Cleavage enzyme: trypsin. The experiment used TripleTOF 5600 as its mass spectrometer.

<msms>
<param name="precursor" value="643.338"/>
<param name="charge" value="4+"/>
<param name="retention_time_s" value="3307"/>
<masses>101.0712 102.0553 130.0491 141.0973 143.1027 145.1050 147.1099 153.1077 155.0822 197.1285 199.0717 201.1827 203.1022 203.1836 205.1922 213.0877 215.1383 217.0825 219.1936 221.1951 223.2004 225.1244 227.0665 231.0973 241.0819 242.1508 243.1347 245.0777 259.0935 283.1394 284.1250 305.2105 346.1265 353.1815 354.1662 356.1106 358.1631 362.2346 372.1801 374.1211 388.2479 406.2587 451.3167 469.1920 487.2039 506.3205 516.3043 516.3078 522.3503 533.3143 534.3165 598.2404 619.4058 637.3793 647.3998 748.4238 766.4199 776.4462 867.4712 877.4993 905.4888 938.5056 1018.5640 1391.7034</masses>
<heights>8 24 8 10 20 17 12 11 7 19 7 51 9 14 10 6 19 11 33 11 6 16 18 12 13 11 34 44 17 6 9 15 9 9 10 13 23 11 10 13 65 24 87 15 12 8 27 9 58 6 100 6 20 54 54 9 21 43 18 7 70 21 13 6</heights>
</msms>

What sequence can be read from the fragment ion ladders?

The neutral mass of the precursor (m/z 643.338, 4+) is 2569.323 Da.

With water plus a proton (19.018) as the starting point, the y ladder from the C-terminus reads:
y1 451.3167: +432.2989 = K(+304.21)
y2 522.3503: +71.0336 = A
y3 637.3793: +115.0290 = D
y4 766.4199: +129.0406 = E
y5 867.4712: +101.0513 = T
y6 938.5056: +71.0344 = A
Subtract the last y ion from the whole peptide (MH+): 1631.82 = a stretch of undetermined residues

Take a proton (1.007) as the start and read the b series from the N-terminus:
b1 406.2587: +405.2514 = T with the terminal +304.21
b2 534.3165: +128.0578 = Q
b3 647.3998: +113.0833 = L/I
b4 776.4462: +129.0464 = E
b5 905.4888: +129.0426 = E
b6 1018.5640: +113.0752 = L/I

Between the cleavages of b 1018.5640 and y 938.5056, by the precursor mass: 614.27 = a stretch of undetermined residues

Partial sequence: [iTRAQ8plex]-TQLEEL[614.27 Da]ATEDAK[iTRAQ8plex]. Leu and Ile weigh the same, so both are written L.

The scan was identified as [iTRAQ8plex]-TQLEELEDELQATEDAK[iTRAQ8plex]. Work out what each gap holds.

The gap of 614.27 is EDELQ, calculated 614.255.
Calculated mass 2569.322 Da; observed 2569.323 Da.

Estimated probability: 99%
What each peak is: 451.3167 y1 | 522.3503 y2 | 637.3793 y3 | 766.4199 y4 | 867.4712 y5 | 938.5056 y6 | 406.2587 b1 | 534.3165 b2 | 647.3998 b3 | 776.4462 b4 | 905.4888 b5 | 1018.5640 b6 | 516.3078 b2-H2O | 506.3205 a2 | 619.4058 a3 | 203.1022 TE-CO internal | 213.0877 TE-H2O internal | 215.1383 LE-CO internal | 217.0825 ED-CO internal | 225.1244 LE-H2O internal | 227.0665 ED-H2O internal | 231.0973 TE internal | 241.0819 EE-H2O internal | 242.1508 QL internal | 243.1347 LE internal | 245.0777 ED internal | 259.0935 EE internal | 487.2039 ELED internal | 101.0712 imm. Q | 102.0553 imm. E | 305.2105 whole tag